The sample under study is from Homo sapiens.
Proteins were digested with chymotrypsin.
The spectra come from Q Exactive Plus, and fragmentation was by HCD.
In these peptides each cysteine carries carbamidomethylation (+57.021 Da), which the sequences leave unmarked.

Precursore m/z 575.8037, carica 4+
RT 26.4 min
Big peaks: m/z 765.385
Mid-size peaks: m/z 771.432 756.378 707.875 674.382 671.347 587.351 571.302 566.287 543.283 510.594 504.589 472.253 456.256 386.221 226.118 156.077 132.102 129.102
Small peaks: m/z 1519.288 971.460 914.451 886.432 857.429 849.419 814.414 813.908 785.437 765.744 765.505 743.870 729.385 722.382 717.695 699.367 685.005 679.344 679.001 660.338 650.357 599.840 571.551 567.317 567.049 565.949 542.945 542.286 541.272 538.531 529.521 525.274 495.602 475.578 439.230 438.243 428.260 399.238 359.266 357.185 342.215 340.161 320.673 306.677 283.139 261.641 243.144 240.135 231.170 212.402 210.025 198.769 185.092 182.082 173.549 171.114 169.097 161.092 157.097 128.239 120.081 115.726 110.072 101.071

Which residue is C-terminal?
Residue: leucine or isoleucine (L/I).

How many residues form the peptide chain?
Peptide length = 22 residues.

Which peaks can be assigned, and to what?
132.102: y1 +L, 231.170: y2 +V, 359.266: y3 +K, 587.351: y6 +GGN, 674.382: y7 +S, 771.432: y8 +P, 386.221: y8++, 814.414: y16++, 599.840: b11++, 650.357: b12++ +T, 707.875: b13++ +D, 472.253: b13+++, 765.385: b14++ +D, 510.594: b14+++, 813.908: b15++ +P, 542.945: b15+++, 857.429: b16++ +S, 914.451: b18++ +GG, 971.460: b19++ +N, 699.367: b13-NH3++, 756.378: b14-H2O++, 161.092: a2, 571.302: precursor-H2O++++, 571.551: precursor-NH3++++, 157.097: PS-CO internal, 185.092: PS internal, 243.144: NK internal, 342.215: NKV internal, 357.185: GGNK internal, 399.238: GNKV internal, 541.272: PSGGNK internal

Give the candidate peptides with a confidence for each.
STSKRITRPGNTDDPSGGNKVL
How sure: almost certain
Close rivals: nothing close

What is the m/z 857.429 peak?
m/z 857.429 is due to b16++, that is, the first 16 residues (STSKRITRPGNTDDPS), charge 2+.